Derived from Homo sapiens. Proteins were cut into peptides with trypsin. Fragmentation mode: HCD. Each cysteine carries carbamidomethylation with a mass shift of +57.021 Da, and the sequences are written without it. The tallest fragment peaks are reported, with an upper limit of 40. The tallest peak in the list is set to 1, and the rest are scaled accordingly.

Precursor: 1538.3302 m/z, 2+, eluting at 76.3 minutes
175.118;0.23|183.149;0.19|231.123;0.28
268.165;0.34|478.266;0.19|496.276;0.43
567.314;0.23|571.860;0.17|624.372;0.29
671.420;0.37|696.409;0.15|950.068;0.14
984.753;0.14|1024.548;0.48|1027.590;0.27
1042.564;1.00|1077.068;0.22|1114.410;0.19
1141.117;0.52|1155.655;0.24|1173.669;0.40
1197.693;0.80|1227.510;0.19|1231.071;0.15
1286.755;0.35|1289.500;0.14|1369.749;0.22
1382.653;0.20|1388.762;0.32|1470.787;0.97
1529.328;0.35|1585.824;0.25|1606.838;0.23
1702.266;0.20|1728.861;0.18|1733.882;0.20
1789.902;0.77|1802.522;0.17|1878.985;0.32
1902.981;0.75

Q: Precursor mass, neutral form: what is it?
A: 3074.646 Da, obtained as 2 × (m/z − 1.00728).

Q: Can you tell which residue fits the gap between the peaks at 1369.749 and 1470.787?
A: The observed gap, 101.038, agrees with the residue mass of threonine (T), 101.048.

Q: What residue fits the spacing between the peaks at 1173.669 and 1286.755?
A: The gap comes to 113.086. The residue that fits is leucine or isoleucine (L/I), residue mass 113.084.

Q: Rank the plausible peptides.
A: EGLPVALDKHILGFDTGDAVLNEAAQILR
Confidence: 0.99

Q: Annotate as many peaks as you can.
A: {"b10-H2O": 1042.56, "y14": 1470.79, "y11": 1197.69, "y17": 1789.90, "y18": 1902.98, "y21^2": 1141.12, "b5": 496.28, "b11": 1173.67, "y6": 671.42, "b12": 1286.76, "prec-H2O^2": 1529.33, "internal GLP": 268.17, "y26^2": 1388.76, "b18": 1878.99, "internal PVALDK": 624.37, "y9": 1027.59, "y15": 1585.82, "b11-H2O": 1155.66, "y1": 175.12, "b6": 567.31, "y13": 1369.75, "y20^2": 1077.07, "b5-H2O": 478.27}